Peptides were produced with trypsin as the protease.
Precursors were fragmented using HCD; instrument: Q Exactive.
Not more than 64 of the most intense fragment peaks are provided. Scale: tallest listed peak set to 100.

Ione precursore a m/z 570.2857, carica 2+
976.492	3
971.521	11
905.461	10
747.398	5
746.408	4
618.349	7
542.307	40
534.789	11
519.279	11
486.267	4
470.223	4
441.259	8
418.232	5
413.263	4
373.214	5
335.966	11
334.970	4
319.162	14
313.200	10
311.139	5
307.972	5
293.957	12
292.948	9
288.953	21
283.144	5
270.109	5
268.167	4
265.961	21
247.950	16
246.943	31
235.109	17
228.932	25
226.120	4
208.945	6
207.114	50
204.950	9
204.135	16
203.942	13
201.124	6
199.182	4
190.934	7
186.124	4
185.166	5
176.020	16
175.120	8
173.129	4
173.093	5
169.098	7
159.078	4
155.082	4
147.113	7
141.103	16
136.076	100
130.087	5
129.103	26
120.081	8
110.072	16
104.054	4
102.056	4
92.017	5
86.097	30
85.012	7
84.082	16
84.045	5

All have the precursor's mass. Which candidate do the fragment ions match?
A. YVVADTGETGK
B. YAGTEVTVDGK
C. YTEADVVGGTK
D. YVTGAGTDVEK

B, YAGTEVTVDGK. For the b and y ions, the match counts are 3 for A, 10 for B, 3 for C and 2 for D.

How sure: firm
Ions assigned: 84.045 -> imm. E-H2O, 84.082 -> imm. K-NH3, 102.056 -> imm. E, 129.103 -> y_1-H2O, 130.087 -> y_1-NH3, 136.076 -> imm. Y, 147.113 -> y_1, 186.124 -> y_2-H2O, 204.135 -> y_2, 207.114 -> a_2, 235.109 -> b_2, 319.162 -> y_3, 418.232 -> y_4, 519.279 -> y_5, 618.349 -> y_6, 747.398 -> y_7, 905.461 -> y_9, 976.492 -> y_10